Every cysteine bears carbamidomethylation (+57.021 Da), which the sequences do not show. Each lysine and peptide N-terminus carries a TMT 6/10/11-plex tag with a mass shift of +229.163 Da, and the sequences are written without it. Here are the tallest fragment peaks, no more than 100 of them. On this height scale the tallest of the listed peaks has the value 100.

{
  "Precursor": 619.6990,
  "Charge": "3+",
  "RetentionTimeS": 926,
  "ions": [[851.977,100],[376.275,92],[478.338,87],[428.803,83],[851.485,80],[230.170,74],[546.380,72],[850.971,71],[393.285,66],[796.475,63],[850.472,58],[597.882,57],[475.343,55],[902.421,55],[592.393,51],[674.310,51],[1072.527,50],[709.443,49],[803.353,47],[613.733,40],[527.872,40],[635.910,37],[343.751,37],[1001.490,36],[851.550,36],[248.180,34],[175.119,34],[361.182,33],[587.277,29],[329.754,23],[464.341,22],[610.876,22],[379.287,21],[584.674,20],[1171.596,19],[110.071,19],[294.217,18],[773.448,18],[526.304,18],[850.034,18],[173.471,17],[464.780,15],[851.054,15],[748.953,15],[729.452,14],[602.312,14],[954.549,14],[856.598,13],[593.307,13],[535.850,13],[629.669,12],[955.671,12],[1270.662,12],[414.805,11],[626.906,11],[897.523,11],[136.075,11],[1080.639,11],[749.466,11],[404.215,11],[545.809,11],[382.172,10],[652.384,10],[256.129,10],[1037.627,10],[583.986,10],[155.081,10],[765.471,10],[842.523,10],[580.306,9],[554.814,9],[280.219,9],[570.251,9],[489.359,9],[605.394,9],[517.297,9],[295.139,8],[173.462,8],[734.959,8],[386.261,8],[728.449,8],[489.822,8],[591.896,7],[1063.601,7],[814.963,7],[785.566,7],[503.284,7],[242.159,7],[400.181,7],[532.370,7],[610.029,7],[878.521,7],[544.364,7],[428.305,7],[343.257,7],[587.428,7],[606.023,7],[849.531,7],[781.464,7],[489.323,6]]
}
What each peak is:
m/z 175.119: y1
m/z 361.182: y3
m/z 587.277: y5
m/z 674.310: y6
m/z 803.353: y7
m/z 902.421: y8
m/z 1001.490: y9
m/z 1072.527: y10
m/z 1171.596: y11
m/z 1270.662: y12
m/z 587.428: b1
m/z 294.217: b1^2+
m/z 343.751: b2^2+
m/z 785.566: b3
m/z 393.285: b3^2+
m/z 856.598: b4
m/z 428.803: b4^2+
m/z 955.671: b5
m/z 478.338: b5^2+
m/z 527.872: b6^2+
m/z 592.393: b7^2+
m/z 635.910: b8^2+
m/z 748.953: b10^2+
m/z 570.251: y5-NH3
m/z 626.906: b8-H2O^2+
m/z 230.170: intact tag
Proposed sequence: KVVAVVESPQ(deam)GER [0.98]
Molecular formula: C76[13C]8H143N19[15N]2O25
Intensity explained: 39%
Bond coverage: 10 of 12
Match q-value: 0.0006
Protein match: Plasma membrane ATPase (CTHT_0008510, G0S027)
Organism: Chaetomium thermophilum
Stretches of unproven order: P9-Q10, G11-E12

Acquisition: The sample was sourced from Thermochaetoides thermophila. Recorded for this sample: strain: CGMCC 3.17990; material: mycelium; medium: CCM medium; time: 3 days growth; temperature: 30, 50 and 55 °C mixed in one TMT set; fraction: 16. The digesting enzyme was trypsin. Recorded with HCD fragmentation (instrument: Q Exactive Plus).